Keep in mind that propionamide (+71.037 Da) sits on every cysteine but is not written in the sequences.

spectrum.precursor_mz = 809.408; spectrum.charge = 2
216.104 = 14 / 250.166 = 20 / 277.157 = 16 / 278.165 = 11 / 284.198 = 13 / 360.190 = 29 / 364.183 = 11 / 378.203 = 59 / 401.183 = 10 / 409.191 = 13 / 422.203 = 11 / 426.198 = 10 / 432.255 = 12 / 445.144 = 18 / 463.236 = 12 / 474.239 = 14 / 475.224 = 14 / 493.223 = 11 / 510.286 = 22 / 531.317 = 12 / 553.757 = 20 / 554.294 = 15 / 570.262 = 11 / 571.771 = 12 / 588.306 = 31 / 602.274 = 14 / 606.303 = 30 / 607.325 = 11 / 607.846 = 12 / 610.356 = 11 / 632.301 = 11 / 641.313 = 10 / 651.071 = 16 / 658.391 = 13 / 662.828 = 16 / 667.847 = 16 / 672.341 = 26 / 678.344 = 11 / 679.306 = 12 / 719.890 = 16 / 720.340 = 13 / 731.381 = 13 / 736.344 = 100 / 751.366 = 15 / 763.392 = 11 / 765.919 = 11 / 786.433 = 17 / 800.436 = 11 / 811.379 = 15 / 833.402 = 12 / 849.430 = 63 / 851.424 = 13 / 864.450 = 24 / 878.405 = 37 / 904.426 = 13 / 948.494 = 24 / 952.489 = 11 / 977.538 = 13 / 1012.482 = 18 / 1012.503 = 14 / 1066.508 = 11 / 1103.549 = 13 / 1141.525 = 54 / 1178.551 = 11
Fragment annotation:
m/z 736.344: y7
m/z 849.430: y8
m/z 378.203: b3
m/z 1141.525: y10
m/z 588.306: b5-18
m/z 606.303: b5
m/z 360.190: b3-18
m/z 672.341: y7-64
m/z 948.494: y9-64
m/z 864.450: b7-18
m/z 1012.482: y9
m/z 277.157: b2
m/z 751.366: b6-18
m/z 1066.508: b9-17
Potential peptides:
1) LYTVEYLSNM(ox)VGGR: 90%
Elemental formula: C71H112N18O23S
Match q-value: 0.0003
From protein: Bleomycin hydrolase (BLMH, Q13867)
Location: 283-296
Taxon: Homo sapiens
Precursor neutral mass: 1616.801 Da
Stretches of unproven order: L1-Y2, S8-R14

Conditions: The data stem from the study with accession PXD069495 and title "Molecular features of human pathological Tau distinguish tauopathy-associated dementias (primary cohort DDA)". Taxon: Homo sapiens. Conditions of this sample: material: cerebral cortex; clinical group: chronic traumatic encephalopathy; extract: sarkosyl-insoluble fraction. Enzyme used for proteolysis: trypsin. Which instrument? timsTOF Pro.